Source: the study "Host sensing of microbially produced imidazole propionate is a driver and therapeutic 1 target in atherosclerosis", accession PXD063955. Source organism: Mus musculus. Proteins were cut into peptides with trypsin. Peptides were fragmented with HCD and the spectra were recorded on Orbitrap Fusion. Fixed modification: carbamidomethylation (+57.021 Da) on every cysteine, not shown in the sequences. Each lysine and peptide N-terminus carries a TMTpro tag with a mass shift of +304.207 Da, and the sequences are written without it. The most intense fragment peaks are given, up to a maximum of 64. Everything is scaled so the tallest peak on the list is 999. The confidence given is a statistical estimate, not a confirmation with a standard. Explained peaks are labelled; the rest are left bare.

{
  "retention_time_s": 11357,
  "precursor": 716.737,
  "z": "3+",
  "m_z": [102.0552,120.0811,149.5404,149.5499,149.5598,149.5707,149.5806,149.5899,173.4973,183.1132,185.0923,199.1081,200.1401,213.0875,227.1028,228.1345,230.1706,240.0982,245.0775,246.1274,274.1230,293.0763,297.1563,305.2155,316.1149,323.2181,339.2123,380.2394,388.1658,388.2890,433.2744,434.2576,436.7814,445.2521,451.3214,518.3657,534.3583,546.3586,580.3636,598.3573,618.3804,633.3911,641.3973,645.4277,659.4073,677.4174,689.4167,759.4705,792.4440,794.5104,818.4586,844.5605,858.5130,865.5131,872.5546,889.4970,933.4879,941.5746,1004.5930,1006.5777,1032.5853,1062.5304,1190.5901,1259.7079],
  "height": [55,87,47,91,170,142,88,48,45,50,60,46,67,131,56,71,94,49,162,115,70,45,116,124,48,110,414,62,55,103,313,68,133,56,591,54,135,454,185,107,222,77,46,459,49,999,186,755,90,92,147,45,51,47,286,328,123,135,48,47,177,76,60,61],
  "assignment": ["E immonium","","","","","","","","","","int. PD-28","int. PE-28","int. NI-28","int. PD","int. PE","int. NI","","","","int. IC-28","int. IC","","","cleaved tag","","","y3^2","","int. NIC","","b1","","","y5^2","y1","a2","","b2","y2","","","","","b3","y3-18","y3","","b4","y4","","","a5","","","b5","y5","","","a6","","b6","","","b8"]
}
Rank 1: QLVNICINPDPEK
Match probability: 99%
Mods: only the fixed ones | Formula: C82[13C]14H160N20[15N]4O28S | Theoretical neutral mass: 2147.1906 Da | Bond coverage: 11 of 12 | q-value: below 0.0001 | Protein: Serine/threonine-protein kinase Nek7 (Nek7, Q9ES74) | Position in protein: 269-281 | Precursor neutral mass: 2147.189 Da